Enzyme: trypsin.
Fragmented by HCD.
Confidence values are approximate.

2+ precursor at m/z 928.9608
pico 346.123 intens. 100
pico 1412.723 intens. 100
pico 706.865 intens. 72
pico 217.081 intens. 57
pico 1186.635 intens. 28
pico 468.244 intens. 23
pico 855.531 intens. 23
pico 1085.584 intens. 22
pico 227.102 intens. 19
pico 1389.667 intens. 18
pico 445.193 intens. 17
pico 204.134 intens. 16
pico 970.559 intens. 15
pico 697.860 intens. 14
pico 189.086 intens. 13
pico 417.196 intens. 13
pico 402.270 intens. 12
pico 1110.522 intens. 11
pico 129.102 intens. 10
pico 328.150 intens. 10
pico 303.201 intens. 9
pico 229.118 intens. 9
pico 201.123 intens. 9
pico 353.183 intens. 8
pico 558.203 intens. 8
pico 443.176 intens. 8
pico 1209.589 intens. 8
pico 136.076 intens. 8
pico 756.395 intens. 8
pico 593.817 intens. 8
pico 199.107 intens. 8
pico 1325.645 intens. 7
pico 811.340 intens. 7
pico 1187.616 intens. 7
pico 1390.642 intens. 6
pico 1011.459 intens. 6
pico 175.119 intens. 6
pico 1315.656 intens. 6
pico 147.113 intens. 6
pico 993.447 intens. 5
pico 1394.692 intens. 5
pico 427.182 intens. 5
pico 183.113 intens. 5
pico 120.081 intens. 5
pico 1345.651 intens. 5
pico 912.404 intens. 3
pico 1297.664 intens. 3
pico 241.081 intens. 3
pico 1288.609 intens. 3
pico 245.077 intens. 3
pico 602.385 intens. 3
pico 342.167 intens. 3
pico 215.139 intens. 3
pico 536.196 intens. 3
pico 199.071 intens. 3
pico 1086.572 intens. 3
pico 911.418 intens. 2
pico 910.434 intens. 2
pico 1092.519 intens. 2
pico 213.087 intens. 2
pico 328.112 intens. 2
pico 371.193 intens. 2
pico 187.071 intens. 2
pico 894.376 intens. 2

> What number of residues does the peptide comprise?
Number of residues: 18.

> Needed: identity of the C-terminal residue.
Lysine (K).

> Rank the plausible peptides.
- SEEVPETN[Deamidated]DGPVTVVVGK: 99%

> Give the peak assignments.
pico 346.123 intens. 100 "b3"
pico 1412.723 intens. 100 "y14"
pico 706.865 intens. 72 "y14(2+)"
pico 217.081 intens. 57 "b2"
pico 1186.635 intens. 28 "y12"
pico 468.244 intens. 23 "unknown"
pico 855.531 intens. 23 "y9"
pico 1085.584 intens. 22 "y11"
pico 227.102 intens. 19 "int(PE)"
pico 1389.667 intens. 18 "unknown"
pico 445.193 intens. 17 "b4"
pico 204.134 intens. 16 "y2"
pico 970.559 intens. 15 "y10"
pico 697.860 intens. 14 "y14-18(2+)"
pico 189.086 intens. 13 "a2"
pico 417.196 intens. 13 "a4"
pico 402.270 intens. 12 "y4"
pico 1110.522 intens. 11 "unknown"
pico 129.102 intens. 10 "y1-18"
pico 328.150 intens. 10 "int(PET)"
pico 303.201 intens. 9 "y3"
pico 229.118 intens. 9 "int(EV)"
pico 201.123 intens. 9 "int(VT)"
pico 353.183 intens. 8 "unknown"
pico 558.203 intens. 8 "int(PETN[Deamidated]D)"
pico 443.176 intens. 8 "int(PETN[Deamidated])"
pico 1209.589 intens. 8 "unknown"
pico 136.076 intens. 8 "unknown"
pico 756.395 intens. 8 "y15(2+)"
pico 593.817 intens. 8 "y12(2+)"
pico 199.107 intens. 8 "int(PE-28)"
pico 1325.645 intens. 7 "unknown"
pico 811.340 intens. 7 "unknown"
pico 1187.616 intens. 7 "unknown"
pico 1390.642 intens. 6 "unknown"
pico 1011.459 intens. 6 "unknown"
pico 175.119 intens. 6 "unknown"
pico 1315.656 intens. 6 "y13"
pico 147.113 intens. 6 "y1"
pico 993.447 intens. 5 "unknown"
pico 1394.692 intens. 5 "unknown"
pico 427.182 intens. 5 "b4-18"
pico 183.113 intens. 5 "int(VT-18)"
pico 120.081 intens. 5 "unknown"
pico 1345.651 intens. 5 "unknown"
pico 912.404 intens. 3 "unknown"
pico 1297.664 intens. 3 "y13-18"
pico 241.081 intens. 3 "unknown"
pico 1288.609 intens. 3 "unknown"
pico 245.077 intens. 3 "unknown"
pico 602.385 intens. 3 "y6"
pico 342.167 intens. 3 "unknown"
pico 215.139 intens. 3 "unknown"
pico 536.196 intens. 3 "unknown"
pico 199.071 intens. 3 "b2-18"
pico 1086.572 intens. 3 "unknown"
pico 911.418 intens. 2 "unknown"
pico 910.434 intens. 2 "unknown"
pico 1092.519 intens. 2 "unknown"
pico 213.087 intens. 2 "unknown"
pico 328.112 intens. 2 "b3-18"
pico 371.193 intens. 2 "unknown"
pico 187.071 intens. 2 "unknown"
pico 894.376 intens. 2 "unknown"

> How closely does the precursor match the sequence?
Taking 928.9598 as the calculated m/z, the error equals +1.0 ppm.

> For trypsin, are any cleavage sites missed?
No missed sites.